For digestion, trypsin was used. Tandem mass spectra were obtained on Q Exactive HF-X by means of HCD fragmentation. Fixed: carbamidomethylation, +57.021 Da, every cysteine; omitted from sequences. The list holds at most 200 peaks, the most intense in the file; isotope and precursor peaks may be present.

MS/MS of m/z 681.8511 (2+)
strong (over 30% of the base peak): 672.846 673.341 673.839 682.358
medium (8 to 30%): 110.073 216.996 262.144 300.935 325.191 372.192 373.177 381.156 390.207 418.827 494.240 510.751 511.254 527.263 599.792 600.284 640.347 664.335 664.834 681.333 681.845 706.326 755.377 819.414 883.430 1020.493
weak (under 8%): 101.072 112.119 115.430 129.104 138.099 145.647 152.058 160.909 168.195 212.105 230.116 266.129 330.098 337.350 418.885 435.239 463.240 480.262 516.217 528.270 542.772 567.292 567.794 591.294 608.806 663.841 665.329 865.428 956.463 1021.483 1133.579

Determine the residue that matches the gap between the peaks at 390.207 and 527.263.
Gap of 137.056 observed, consistent with residue mass 137.059 for histidine (H).

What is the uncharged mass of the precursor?
Using (m/z − 1.00728) × 2, the mass is 1361.688 Da.

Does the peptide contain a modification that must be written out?
None to report.

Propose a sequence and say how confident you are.
#1 QTIHQDIHQDK, probability 99%

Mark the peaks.
673.341 = prec-17(2+), 672.846 = prec-18(2+), 673.839 = prec-17(2+)+i, 681.845 = prec(2+), 527.263 = y4, 110.073 = imm H, 883.430 = y7, 640.347 = y5, 1020.493 = y8, 510.751 = y8(2+), 262.144 = y2, 755.377 = y6, 600.284 = b10-17(2+), 325.191 = b3-18, 390.207 = y3, 372.192 = y3-18, 706.326 = b6-17, 819.414 = b7-17, 373.177 = y3-17, 599.792 = b10-18(2+), 494.240 = internal-IHQD, 511.254 = y8(2+)+i, 381.156 = internal-HQD, 212.105 = b2-18, 463.240 = b4-17, 591.294 = b5-17, 129.104 = y1-18, 608.806 = y10-18(2+), 865.428 = y7-18, 956.463 = b8-17, 567.292 = y9(2+), 528.270 = y4+i, 542.772 = b9-17(2+), 230.116 = b2, 1133.579 = y9, 567.794 = y9(2+)+i, 266.129 = internal-HQ, 480.262 = b4, 101.072 = a1